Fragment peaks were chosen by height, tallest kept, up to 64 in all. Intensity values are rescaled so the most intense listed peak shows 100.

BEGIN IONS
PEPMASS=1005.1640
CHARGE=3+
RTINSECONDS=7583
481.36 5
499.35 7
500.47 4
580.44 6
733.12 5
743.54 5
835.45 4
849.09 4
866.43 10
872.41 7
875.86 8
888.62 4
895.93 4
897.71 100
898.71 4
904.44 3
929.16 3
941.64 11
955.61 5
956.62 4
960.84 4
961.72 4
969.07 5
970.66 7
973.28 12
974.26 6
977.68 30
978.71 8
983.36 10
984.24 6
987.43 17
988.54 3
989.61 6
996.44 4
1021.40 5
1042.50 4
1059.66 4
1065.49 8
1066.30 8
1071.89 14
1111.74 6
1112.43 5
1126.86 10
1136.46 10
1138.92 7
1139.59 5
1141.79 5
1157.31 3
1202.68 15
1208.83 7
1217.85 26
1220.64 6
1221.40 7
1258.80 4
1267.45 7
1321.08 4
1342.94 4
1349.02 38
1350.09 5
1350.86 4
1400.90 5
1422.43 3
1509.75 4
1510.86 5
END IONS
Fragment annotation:
* 941.64 = y8
* 849.09 = y14^2
* 897.71 = y15^2 +P
* 977.68 = y16^2 +C[Carbamidomethyl]
* 1071.89 = y18^2 +TS
* 1136.46 = y19^2 +E
* 1217.85 = y20^2 +Y
* 1267.45 = y21^2 +V
* 1349.02 = y22^2 +Y
* 481.36 = b3 +[Carbamidomethyl]-FIY
* 580.44 = b4 +V
* 743.54 = b5 +Y
* 872.41 = b6 +E
* 1220.64 = b9 +TSC[Carbamidomethyl]
* 1042.50 = b8-18
* 1202.68 = b9-18
* 973.28 = b15^2 or b7
Best match: [Carbamidomethyl]-FIYVYETSC[Carbamidomethyl]PPC[Carbamidomethyl]QEIKPELNEVIK
Assignment confidence: toss-up
Not ruled out: n/a

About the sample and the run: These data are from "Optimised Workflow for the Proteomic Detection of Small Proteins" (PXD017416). The sample was sourced from Bacillus subtilis subsp. subtilis str. 168. Sample conditions: strain: 168 trp+; material: cells; extract: trypsin digest; method: LTQ Orbitrap Elite, CID. Protease used: trypsin. MS2 fragmentation method: CID. Fragment m/z values are accurate only to about 0.5.